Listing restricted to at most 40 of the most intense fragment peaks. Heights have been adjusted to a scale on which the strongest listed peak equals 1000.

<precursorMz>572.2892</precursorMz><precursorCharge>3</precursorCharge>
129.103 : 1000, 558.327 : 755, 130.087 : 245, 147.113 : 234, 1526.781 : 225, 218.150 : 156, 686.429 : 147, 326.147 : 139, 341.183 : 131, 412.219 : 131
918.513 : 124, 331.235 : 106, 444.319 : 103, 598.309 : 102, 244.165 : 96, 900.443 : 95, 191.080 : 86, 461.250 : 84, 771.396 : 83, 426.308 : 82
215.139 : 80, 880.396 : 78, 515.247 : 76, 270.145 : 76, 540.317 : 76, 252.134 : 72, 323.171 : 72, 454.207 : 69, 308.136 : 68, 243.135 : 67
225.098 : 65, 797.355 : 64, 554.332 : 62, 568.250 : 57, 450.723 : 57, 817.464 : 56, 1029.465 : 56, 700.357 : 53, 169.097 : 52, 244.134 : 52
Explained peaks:
* 147.113 = y1
* 218.150 = y2
* 558.327 = y6
* 686.429 = y7
* 817.464 = y8
* 918.513 = y9
* 1526.781 = y14
* 326.147 = b3
* 454.207 = b4
* 568.250 = b5
* 797.355 = b7
* 129.103 = y1-H2O
* 130.087 = y1-NH3
* 540.317 = y6-H2O
* 308.136 = b3-H2O
* 880.396 = b8-H2O
* 169.097 = PA internal
* 225.098 = SH internal
* 252.134 = PAT-H2O internal
* 270.145 = PAT internal
* 341.183 = PATA internal
* 412.219 = PATAA internal
Hits:
* TSHQNTQTMKPATAAK [almost certain, 99%]
Elemental formula: C70H119N23O25S
Calculated mass: 1713.8468 Da
Cleavages seen: 10 of 15
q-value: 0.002
Protein's organism: Streptomyces rimosus
Neutral mass: 1713.846 Da

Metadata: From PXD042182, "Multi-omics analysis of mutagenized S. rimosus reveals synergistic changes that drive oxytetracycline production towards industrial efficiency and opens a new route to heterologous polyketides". Material from Streptomyces rimosus subsp. rimosus was analysed. Conditions of this sample: material: cells. Protein cleavage by trypsin. Instrument | Q Exactive HF. Fragment m/z values are singly charged equivalents where a charge could be assigned, and as recorded otherwise.